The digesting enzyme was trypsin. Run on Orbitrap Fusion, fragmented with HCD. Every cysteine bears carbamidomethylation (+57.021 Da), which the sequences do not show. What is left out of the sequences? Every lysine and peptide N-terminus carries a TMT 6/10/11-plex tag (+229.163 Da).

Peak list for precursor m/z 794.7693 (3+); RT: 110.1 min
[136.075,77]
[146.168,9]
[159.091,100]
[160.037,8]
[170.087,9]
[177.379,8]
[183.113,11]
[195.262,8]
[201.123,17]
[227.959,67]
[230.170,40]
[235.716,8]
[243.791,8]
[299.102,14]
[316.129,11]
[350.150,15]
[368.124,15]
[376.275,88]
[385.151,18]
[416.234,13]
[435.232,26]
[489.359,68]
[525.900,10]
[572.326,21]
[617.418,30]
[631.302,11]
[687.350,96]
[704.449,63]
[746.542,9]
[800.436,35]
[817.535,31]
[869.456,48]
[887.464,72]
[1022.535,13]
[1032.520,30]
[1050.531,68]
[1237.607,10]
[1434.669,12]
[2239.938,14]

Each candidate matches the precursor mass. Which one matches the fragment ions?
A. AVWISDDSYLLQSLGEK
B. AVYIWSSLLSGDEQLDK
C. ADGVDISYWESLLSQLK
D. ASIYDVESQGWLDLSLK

C = ADGVDISYWESLLSQLK. Matched b and y ions per candidate: 1 for A, 1 for B, 11 for C and 2 for D.

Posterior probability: 99%
Fragment annotation:
y(1) 376.275
y(2) 489.359
y(3) 617.418
y(4) 704.449
y(5) 817.535
b(2) 416.234
b(4) 572.326
b(5) 687.350
b(6) 800.436
b(7) 887.464
b(8) 1050.531
b(7)-H2O 869.456
b(8)-H2O 1032.520
b(11)-H2O 1434.669
a(8) 1022.535
internal IS-H2O 183.113
internal IS 201.123
internal WE 316.129
internal YW 350.150
imm Y 136.075
imm W 159.091
whole tag 230.170